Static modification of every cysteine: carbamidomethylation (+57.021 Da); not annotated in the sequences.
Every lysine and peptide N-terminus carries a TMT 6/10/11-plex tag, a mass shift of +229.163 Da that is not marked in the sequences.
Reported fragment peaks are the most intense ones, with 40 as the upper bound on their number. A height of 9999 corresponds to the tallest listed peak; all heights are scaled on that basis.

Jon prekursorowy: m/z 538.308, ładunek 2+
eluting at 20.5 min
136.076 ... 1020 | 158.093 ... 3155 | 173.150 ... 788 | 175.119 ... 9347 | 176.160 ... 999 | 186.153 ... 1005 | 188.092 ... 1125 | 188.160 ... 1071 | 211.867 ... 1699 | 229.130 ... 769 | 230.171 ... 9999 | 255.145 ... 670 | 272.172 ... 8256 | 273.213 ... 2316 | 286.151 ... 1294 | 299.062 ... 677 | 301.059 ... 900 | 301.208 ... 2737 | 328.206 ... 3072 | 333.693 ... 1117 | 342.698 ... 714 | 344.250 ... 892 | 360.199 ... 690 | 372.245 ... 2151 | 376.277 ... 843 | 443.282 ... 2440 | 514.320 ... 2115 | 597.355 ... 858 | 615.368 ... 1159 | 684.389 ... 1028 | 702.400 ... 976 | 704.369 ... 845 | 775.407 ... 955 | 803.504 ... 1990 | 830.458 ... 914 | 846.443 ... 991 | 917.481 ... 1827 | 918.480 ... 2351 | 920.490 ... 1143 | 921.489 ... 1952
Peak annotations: 175.119: y1 +R, 704.369: y8, 775.407: y9 +A, 301.208: b1 +A, 372.245: b2 +A, 443.282: b3 +A, 514.320: b4 +A, 615.368: b5 +T, 702.400: b6 +S, 830.458: b8 +AG, 158.093: y1-NH3, 229.130: y2-NH3, 286.151: y3-NH3, 597.355: b5-H2O, 684.389: b6-H2O, 273.213: a1, 344.250: a2, 230.171: tag ion
Top candidate: AAAATSAGAR (high)
Chemical formula: C41[13C]4H79N14[15N]O15; Calculated mass: 1074.5985 Da; Bonds covered: 8 of 9; From protein: La ribonucleoprotein 1B (Larp1b, F6U5V1); Residues: 52-61; Taxon: Mus musculus; Precursor neutral mass: 1074.601 Da; Residues whose order the peaks leave open: A7-G8

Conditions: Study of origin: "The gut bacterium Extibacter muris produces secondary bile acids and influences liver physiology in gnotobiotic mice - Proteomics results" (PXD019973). The sample originates from Mus musculus. Conditions of this sample: material: liver. The proteins had been digested by trypsin. These spectra were measured on Q Exactive HF.